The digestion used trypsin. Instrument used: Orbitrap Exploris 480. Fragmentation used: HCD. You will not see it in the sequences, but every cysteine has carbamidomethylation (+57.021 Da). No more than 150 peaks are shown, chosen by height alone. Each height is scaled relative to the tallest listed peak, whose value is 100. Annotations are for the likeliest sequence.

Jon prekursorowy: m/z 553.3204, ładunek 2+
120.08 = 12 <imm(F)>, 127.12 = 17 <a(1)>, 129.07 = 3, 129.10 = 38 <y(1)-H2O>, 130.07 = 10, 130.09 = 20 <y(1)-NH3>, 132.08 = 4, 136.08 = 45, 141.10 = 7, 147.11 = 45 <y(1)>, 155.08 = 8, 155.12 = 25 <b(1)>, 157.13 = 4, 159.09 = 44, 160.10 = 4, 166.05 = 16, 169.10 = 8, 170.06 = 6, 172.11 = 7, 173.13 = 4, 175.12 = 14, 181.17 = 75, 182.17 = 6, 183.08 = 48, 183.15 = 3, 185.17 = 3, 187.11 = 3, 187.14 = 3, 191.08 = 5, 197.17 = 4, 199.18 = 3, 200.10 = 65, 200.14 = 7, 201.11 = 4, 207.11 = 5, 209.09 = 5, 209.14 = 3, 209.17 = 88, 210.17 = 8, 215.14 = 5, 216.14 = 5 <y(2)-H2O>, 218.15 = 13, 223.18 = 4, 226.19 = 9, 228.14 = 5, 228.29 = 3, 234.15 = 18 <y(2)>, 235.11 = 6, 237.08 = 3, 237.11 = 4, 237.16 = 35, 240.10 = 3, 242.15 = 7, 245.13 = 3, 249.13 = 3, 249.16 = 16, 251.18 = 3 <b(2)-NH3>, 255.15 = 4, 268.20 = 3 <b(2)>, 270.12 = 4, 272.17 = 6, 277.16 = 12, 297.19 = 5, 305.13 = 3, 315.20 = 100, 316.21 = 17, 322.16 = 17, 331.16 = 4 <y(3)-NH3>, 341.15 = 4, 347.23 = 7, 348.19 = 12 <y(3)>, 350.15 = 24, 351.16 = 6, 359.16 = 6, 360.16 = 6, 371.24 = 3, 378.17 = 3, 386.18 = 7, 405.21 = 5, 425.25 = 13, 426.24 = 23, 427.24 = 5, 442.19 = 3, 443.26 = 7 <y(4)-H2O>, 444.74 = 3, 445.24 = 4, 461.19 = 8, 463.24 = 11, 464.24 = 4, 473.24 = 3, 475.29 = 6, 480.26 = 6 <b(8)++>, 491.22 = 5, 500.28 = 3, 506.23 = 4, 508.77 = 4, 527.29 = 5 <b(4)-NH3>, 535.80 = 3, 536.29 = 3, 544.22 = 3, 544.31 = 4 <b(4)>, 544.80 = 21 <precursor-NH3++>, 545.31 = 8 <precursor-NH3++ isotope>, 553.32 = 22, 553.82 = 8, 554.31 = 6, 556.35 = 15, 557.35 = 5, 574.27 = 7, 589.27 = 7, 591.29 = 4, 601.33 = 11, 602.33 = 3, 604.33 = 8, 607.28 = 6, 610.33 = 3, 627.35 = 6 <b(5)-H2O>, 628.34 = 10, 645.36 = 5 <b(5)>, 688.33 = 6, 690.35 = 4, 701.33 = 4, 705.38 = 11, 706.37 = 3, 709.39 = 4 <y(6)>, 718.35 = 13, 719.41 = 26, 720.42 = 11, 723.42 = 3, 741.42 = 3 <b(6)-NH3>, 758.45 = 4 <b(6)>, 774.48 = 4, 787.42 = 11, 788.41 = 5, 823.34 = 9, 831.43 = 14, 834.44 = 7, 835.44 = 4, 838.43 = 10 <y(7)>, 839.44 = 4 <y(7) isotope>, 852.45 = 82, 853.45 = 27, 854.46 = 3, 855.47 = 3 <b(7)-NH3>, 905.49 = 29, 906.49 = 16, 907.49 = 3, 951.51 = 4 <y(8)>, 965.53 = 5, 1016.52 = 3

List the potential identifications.
[Delta:H(2)C(2)]-KLEFTINSK
Confidence in the match: 90%

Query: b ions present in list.
b1, b2, b4, b5, b6 and b8.